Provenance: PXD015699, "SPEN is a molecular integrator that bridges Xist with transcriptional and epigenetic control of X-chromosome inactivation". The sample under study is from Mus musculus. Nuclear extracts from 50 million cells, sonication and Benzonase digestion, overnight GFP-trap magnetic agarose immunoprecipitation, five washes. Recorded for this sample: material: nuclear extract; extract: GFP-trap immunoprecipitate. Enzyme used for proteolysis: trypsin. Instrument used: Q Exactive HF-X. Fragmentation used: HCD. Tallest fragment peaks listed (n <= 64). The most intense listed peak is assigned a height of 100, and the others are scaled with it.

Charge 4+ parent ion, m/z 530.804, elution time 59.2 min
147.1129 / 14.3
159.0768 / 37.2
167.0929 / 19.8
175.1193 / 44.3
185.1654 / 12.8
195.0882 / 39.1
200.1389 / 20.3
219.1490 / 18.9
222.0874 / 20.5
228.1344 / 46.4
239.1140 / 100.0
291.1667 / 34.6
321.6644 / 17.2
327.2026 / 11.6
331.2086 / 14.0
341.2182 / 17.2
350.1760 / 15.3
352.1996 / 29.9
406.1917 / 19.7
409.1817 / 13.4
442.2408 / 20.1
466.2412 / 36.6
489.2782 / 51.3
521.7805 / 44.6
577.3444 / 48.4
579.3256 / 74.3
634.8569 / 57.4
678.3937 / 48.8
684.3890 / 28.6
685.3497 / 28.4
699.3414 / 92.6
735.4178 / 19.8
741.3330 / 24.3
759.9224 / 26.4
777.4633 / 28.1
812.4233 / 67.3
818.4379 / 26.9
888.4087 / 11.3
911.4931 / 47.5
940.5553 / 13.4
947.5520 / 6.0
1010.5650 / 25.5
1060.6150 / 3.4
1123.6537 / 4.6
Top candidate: DAVRIPTVDGRPGLALGTGVR, 90%
Modifications: none | Calculated monoisotopic mass: 2119.1862 Da | Bonds covered: 9 of 20 | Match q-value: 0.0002 | Protein match: NHS-like protein 3 (Nhsl3, A2A7S8)
Interpreted peaks: y13++ 634.8569; y5+ 489.2782; y12++ 577.3444; y1+ 175.1193; a2+ 159.0768; y14++ 684.3890; b15++ 759.9224; b4+ 442.2408; b7-H2O+ 735.4178; y3+ 331.2086; y10+ 940.5553